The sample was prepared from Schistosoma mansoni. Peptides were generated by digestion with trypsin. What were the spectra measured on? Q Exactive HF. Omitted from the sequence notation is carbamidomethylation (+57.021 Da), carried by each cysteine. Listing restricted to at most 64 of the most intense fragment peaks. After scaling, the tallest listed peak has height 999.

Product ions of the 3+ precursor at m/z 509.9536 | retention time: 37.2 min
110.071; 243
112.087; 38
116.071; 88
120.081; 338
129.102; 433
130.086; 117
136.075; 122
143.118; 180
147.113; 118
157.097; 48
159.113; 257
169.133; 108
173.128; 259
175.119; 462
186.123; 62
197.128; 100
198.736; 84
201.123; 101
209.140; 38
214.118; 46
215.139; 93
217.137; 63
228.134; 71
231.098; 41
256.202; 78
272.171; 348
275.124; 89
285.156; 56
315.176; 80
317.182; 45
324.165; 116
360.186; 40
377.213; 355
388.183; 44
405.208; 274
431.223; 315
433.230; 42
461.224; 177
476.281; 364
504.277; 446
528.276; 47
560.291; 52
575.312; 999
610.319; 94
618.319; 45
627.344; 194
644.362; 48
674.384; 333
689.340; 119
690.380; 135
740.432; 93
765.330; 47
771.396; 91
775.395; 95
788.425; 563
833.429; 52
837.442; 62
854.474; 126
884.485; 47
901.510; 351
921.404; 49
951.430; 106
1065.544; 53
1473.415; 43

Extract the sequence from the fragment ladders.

For the precursor at m/z 509.9536 in charge state 3+, the neutral mass is 1526.839 Da.

y series from the C-terminal end, starting value H2O + H+ (19.018):
y1 175.119: +156.101 = R
y3 405.208: +230.089 = perhaps E + T, or M + V (order unknown)
y4 504.277: +99.069 = V
y5 575.312: +71.035 = A
y6 674.384: +99.072 = V
y7 788.425: +114.041 = N
y8 901.510: +113.085 = L/I
What remains between the final y ion and the whole peptide (MH+)? 626.34 = residues not identified by this step

From the N-terminus, the b series, with one proton (1.007) as its origin:
b? 317.182: +316.175 = residues not identified by this step
b? 431.223: +114.041 = N
b? 528.276: +97.053 = P
b? 627.344: +99.068 = V
b? 740.432: +113.088 = L/I
b? 854.474: +114.042 = N

So far the sequence reads [316.175 Da]NPVLNVAV[230.089 Da]R, with masses in place of the unread parts. I and L are not distinguished.

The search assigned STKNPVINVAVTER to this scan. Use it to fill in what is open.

Gap 316.175 -> STK (316.175)
Gap 230.089 -> TE (230.090)
Whole peptide: calculated 1526.842 Da, measured 1526.839.

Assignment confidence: high
Assigned peaks: 175.119 y1, 405.208 y3, 504.277 y4, 575.312 y5, 674.384 y6, 788.425 y7, 901.510 y8, 317.182 b3, 431.223 b4, 528.276 b5, 627.344 b6, 740.432 b7, 854.474 b8, 388.183 y3-NH3, 771.396 y7-NH3, 884.485 y8-NH3, 610.319 b6-NH3, 837.442 b8-NH3, 169.133 int. PV-CO, 173.128 int. VT-CO, 186.123 int. NV-CO, 197.128 int. PV, 201.123 int. VT, 214.118 int. NV, 228.134 int. IN, 231.098 int. TE, 285.156 int. NVA, 112.087 imm(R-NH3)
Another precursor seems to contribute: SVHHVEFDVVTTR [z=3] - 324.165 b3, 377.213 y3, 461.224 b4, 476.281 y4, 560.291 b5, 689.340 b6, 690.380 y6, 951.430 b8